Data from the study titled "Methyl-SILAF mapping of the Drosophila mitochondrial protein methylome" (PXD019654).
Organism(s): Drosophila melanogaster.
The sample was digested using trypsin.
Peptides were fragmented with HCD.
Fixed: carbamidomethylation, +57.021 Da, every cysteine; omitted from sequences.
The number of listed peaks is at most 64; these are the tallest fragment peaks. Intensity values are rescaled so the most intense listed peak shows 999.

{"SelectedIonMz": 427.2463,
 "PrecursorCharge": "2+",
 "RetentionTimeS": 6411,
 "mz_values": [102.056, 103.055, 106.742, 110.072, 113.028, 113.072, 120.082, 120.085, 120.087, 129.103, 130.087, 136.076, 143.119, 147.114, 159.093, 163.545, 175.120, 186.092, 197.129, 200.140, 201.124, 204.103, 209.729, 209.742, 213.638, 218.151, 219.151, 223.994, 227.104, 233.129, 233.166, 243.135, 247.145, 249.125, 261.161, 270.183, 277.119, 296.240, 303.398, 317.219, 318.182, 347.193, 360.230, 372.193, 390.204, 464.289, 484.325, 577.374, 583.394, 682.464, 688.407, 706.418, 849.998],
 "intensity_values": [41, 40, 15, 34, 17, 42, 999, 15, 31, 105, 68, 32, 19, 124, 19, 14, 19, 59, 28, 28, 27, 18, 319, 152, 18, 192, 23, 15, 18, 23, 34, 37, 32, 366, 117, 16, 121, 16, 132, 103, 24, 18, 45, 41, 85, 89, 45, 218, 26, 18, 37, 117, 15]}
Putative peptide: FELFVAK (confidence 0.99)
Modified residues: none
Molecular formula: C43H64N8O10
Monoisotopic mass: 852.4745 Da
Precursor mass error: +4.1 ppm
Share of listed intensity explained: 71%
Bond coverage: 6 of 6
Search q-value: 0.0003
Measured neutral mass: 852.478 Da
Order not shown by the fragments: none
Annotated peaks: {"102.056": "imm E", "120.082": "imm F", "129.103": "y1-H2O+", "130.087": "y1-NH3+", "147.114": "y1+", "200.140": "y2-H2O+", "201.124": "y2-NH3+", "218.151": "y2+", "219.151": "internal FV-CO", "233.166": "internal LF-CO", "243.135": "internal EL", "247.145": "internal FV", "249.125": "a2+", "261.161": "internal LF", "277.119": "b2+", "317.219": "y3+", "318.182": "internal FVA", "360.230": "internal LFV", "372.193": "b3-H2O+", "390.204": "b3+", "464.289": "y4+", "577.374": "y5+", "688.407": "y6-H2O+", "706.418": "y6+"}